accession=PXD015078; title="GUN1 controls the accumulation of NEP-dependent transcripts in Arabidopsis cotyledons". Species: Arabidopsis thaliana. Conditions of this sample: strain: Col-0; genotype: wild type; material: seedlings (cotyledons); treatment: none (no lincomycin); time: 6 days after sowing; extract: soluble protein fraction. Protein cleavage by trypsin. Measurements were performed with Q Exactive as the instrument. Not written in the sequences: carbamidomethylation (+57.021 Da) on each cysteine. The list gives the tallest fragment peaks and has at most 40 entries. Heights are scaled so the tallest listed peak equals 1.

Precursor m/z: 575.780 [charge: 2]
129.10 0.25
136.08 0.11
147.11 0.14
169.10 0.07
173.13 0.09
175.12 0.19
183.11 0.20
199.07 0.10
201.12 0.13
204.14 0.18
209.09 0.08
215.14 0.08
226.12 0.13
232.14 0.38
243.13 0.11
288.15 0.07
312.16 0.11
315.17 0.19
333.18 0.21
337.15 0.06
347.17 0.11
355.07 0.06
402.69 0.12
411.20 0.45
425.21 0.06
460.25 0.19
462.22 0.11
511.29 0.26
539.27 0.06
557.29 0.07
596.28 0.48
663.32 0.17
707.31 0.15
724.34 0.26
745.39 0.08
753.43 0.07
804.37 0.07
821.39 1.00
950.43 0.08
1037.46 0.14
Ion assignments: 821.39 y7+, 596.28 y5+, 411.20 y7++, 724.34 y6+, 183.11 b2-H2O+, 175.12 y1+, 707.31 y6-NH3+, 1037.46 y9+, 226.12 internal PQ, 201.12 b2+, 402.69 y7-NH3++, 136.08 immonium Y, 312.16 b3-H2O+, 173.13 a2+, 950.43 y8+, 804.37 y7-NH3+, 539.27 y4+
ID: LSEPQGSNYR, confident, 99%
Intensity explained: 55%
Backbone bonds with an ion: 7 of 9
Order taken from the database: S7-Y9